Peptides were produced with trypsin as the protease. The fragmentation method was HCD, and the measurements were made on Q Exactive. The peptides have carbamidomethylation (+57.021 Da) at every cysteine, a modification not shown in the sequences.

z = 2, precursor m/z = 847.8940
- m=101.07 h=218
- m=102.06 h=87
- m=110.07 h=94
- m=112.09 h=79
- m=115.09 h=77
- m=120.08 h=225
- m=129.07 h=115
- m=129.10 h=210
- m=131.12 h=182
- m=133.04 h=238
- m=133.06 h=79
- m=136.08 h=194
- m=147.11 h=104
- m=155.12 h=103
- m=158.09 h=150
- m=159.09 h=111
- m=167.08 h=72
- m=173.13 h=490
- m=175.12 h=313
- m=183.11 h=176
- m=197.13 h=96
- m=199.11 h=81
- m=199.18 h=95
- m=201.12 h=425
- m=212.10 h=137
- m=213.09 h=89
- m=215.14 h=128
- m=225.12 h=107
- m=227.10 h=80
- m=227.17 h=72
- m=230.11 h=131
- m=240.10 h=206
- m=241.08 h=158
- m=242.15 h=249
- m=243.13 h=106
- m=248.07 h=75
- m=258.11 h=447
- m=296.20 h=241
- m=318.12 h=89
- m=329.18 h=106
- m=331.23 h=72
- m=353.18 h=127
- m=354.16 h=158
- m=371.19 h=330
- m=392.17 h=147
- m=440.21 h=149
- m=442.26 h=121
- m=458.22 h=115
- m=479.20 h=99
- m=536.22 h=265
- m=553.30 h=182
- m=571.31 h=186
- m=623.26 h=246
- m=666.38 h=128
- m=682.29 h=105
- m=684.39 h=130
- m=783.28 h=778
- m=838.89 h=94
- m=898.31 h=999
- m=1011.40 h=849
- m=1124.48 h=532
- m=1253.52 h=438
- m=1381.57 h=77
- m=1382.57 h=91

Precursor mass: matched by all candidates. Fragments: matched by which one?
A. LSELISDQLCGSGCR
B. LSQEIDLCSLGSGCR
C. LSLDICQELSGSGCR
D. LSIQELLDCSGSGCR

D, LSIQELLDCSGSGCR. Counting the matched b and y ions gives 5 for A, 9 for B, 7 for C and 15 for D.

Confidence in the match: 99%
Ion assignments:
y1	175.12
y3	392.17
y4	479.20
y5	536.22
y6	623.26
y7	783.28
y8	898.31
y9	1011.40
y10	1124.48
y11	1253.52
y12	1381.57
b2	201.12
b4	442.26
b5	571.31
b6	684.39
y1-NH3	158.09
y2-NH3	318.12
y12-H2O++	682.29
b2-H2O	183.11
b3-H2O	296.20
b5-H2O	553.30
b6-H2O	666.38
a2	173.13
parent-H2O++	838.89
internal LL-CO	199.18
internal EL-CO	215.14
internal EL-H2O	225.12
internal LL	227.17
internal QE-CO	230.11
internal QE-H2O	240.10
internal IQ	242.15
internal EL	243.13
internal CS	248.07
internal QE	258.11
internal SIQ	329.18
internal IQE-H2O	353.18
internal IQE	371.19
internal SIQE	458.22
Q immonium	101.07
E immonium	102.06
R-NH3 immonium	112.09
C(cam) immonium	133.04
y12 isotope	1382.57